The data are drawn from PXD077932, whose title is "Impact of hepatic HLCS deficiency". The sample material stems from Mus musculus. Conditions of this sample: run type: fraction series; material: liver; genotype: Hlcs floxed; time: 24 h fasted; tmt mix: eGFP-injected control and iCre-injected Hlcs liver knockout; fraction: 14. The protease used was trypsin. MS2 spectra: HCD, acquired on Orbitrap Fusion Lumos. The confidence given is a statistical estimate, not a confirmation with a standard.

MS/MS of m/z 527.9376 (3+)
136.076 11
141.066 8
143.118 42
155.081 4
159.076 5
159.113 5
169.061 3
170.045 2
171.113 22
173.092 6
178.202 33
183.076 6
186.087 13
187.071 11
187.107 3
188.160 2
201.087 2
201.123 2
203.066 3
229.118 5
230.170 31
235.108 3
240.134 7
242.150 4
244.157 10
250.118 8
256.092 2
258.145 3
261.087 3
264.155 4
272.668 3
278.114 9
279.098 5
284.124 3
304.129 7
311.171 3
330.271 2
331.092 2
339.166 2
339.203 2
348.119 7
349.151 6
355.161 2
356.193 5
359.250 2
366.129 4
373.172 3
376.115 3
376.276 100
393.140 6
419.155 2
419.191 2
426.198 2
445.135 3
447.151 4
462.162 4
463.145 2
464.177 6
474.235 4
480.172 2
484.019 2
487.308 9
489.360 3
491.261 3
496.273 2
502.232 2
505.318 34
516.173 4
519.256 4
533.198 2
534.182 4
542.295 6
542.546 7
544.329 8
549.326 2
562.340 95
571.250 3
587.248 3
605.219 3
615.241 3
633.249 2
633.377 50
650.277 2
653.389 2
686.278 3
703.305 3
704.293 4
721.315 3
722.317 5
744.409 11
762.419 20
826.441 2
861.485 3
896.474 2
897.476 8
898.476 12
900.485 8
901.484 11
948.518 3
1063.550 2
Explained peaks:
376.276 → y1 +K(tmt)
505.318 → y2 +E
562.340 → y3 +G
633.377 → y4 +A
762.419 → y5 +E
861.485 → y6 +V
948.518 → y7 +S
1063.550 → y8 +D
171.113 → b2 +AV
242.150 → b3 +A
356.193 → b4 +N
519.256 → b5 +Y
721.315 → b7 +DS
359.250 → y1-NH3
487.308 → y2-H2O
244.157 → y2-H2O 2+
544.329 → y3-H2O
272.668 → y3-H2O 2+
744.409 → y5-H2O
339.166 → b4-NH3
502.232 → b5-NH3
703.305 → b7-H2O
704.293 → b7-NH3
143.118 → a2
491.261 → a5
159.076 → GE-CO internal
159.113 → SV-CO internal
169.061 → GE-H2O internal
173.092 → EA-CO internal
183.076 → EA-H2O internal
186.087 → AN internal
187.071 → GE internal
187.107 → SV internal
201.087 → EA internal
201.123 → VE-CO internal
203.066 → DS internal
229.118 → VE internal
250.118 → NY-CO internal
278.114 → NY internal
279.098 → YD internal
348.119 → YDS-H2O internal
349.151 → ANY internal
366.129 → YDS internal
393.140 → NYD internal
464.177 → ANYD internal
480.172 → NYDS internal
136.076 → imm Y
230.170 → intact tag
Peptide: AVANYDSVEAGEK(tmt) (prob. 0.99)
Theoretical neutral mass: 1580.7885 Da; Error: +1.6 ppm; Organism: Mus musculus; Observed mass: 1580.791 Da